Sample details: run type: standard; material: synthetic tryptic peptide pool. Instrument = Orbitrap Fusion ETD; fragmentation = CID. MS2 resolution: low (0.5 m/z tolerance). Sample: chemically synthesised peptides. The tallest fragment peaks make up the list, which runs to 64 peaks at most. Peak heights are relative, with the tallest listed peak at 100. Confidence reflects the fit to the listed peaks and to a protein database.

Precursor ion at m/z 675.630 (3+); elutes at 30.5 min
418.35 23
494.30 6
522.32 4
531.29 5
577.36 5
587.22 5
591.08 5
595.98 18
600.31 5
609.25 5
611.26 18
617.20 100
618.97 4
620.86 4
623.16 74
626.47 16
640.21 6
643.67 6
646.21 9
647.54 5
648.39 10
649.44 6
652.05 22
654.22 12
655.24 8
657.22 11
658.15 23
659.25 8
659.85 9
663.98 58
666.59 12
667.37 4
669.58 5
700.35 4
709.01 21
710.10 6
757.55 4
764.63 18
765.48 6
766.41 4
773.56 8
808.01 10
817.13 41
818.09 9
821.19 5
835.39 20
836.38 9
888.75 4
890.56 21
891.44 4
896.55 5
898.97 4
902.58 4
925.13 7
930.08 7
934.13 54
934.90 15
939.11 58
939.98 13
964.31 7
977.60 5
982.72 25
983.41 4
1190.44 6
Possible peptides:
1. ASSM(+15.99)SEVHTDEPEDFISK [0.99]
Modified residues: oxidation on M4; Intensity explained: 37%; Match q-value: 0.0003; Measured neutral mass: 2023.868 Da
Assigned peaks:
418.35 23 y7++
494.30 6 y4+
522.32 4 n/a
531.29 5 n/a
577.36 5 n/a
587.22 5 n/a
591.08 5 n/a
595.98 18 b11++
600.31 5 n/a
609.25 5 n/a
611.26 18 n/a
617.20 100 n/a
618.97 4 n/a
620.86 4 n/a
623.16 74 y16+++
626.47 16 n/a
640.21 6 n/a
643.67 6 n/a
646.21 9 n/a
647.54 5 n/a
648.39 10 n/a
649.44 6 n/a
652.05 22 y17+++
654.22 12 n/a
655.24 8 n/a
657.22 11 n/a
658.15 23 n/a
659.25 8 n/a
659.85 9 n/a
663.98 58 n/a
666.59 12 n/a
667.37 4 n/a
669.58 5 n/a
700.35 4 n/a
709.01 21 y12++ or b13++
710.10 6 n/a
757.55 4 n/a
764.63 18 n/a
765.48 6 n/a
766.41 4 n/a
773.56 8 y13++
808.01 10 y14-H2O++
817.13 41 y14++
818.09 9 n/a
821.19 5 n/a
835.39 20 y7+
836.38 9 y7+ isotope
888.75 4 n/a
890.56 21 y15++
891.44 4 n/a
896.55 5 b16++
898.97 4 n/a
902.58 4 n/a
925.13 7 n/a
930.08 7 n/a
934.13 54 y16++
934.90 15 n/a
939.11 58 n/a
939.98 13 n/a
964.31 7 n/a
977.60 5 y17++
982.72 25 n/a
983.41 4 n/a
1190.44 6 b11+